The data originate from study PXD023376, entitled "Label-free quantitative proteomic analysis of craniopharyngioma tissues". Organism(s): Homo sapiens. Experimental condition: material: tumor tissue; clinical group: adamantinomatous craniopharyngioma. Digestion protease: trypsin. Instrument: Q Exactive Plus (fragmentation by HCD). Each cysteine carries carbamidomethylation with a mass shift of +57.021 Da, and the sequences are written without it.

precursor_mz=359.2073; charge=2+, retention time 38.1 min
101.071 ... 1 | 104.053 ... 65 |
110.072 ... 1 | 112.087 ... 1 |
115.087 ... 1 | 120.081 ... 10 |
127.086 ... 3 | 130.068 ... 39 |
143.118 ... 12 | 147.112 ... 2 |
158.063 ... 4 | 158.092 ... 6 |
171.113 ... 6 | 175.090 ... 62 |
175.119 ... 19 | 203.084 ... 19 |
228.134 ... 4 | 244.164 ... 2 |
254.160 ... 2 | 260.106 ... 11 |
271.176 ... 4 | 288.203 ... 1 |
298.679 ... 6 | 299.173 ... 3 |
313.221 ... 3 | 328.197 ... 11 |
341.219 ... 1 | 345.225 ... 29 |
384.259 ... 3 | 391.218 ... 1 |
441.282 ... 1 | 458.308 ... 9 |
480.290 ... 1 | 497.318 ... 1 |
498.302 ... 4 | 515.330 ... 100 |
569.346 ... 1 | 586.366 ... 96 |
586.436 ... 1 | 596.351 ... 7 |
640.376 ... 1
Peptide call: MAGALVR
Confidence: medium
Close rivals: MAGLAVR (very low); MAAGVIR (very low)
Precursor neutral mass: 716.400 Da
Identified fragments (first sequence): 515.330 (y(5)); 586.366 (y(6)); 104.053 (imm. M); 175.090 (a(2)); 175.119 (y(1)); 203.084 (b(2)); 260.106 (b(3)); 458.308 (y(4)); 158.092 (y(1)-NH3); 498.302 (y(5)-NH3); 112.087 (imm. R-NH3); 441.282 (y(4)-NH3); 341.219 (int. GALV)